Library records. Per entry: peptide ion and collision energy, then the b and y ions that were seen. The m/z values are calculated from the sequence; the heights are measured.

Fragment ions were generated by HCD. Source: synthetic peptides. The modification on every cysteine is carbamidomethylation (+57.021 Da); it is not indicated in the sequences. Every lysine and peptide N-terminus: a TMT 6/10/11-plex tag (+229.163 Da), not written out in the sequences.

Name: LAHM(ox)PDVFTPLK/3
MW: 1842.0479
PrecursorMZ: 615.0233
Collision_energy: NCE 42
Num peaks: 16
276.179 100 b_3²⁺
293.710 14 y_3²⁺
343.254 20 b_1
349.696 64 b_4²⁺
376.276 68 y_1
398.223 1 b_5²⁺
414.291 64 b_2
455.736 49 b_6²⁺
489.360 25 y_2
505.271 4 b_7²⁺
551.350 53 b_3
586.413 66 y_3
687.460 13 y_4
698.386 9 b_4
834.529 6 y_5
933.597 1 y_6

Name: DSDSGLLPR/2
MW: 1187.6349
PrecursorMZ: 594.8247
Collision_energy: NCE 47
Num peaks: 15
175.119 32 y_1
272.172 34 y_2
345.197 21 b_1
385.256 5 y_3
432.229 11 b_2
498.340 2 y_4
547.256 47 b_3
555.361 5 y_5
634.288 25 b_4
642.393 43 y_6
691.310 100 b_5
757.420 3 y_7
804.394 24 b_6
844.452 15 y_8
917.478 2 b_7

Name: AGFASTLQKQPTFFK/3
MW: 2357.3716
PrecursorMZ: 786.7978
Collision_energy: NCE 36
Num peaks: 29
120.081 15 imm. F
301.207 27 b_1
358.229 12 b_2
376.276 96 y_1
505.297 19 b_3
523.344 23 y_2
576.334 15 b_4
663.366 15 b_5
670.413 19 y_3
677.418 15 y_7²⁺
681.911 50 b_9²⁺
741.448 12 y_8²⁺
745.940 73 b_10²⁺
764.414 31 b_6
771.460 15 y_4
797.990 8 y_9²⁺
844.990 12 b_12²⁺
848.514 4 y_10²⁺
868.513 100 y_5
877.498 19 b_7
892.030 12 y_11²⁺
918.525 12 b_13²⁺
927.548 12 y_12²⁺
992.059 8 b_14²⁺
996.572 15 y_6
1001.082 12 y_13²⁺
1005.557 23 b_8
1029.593 15 y_14²⁺
1353.829 8 y_7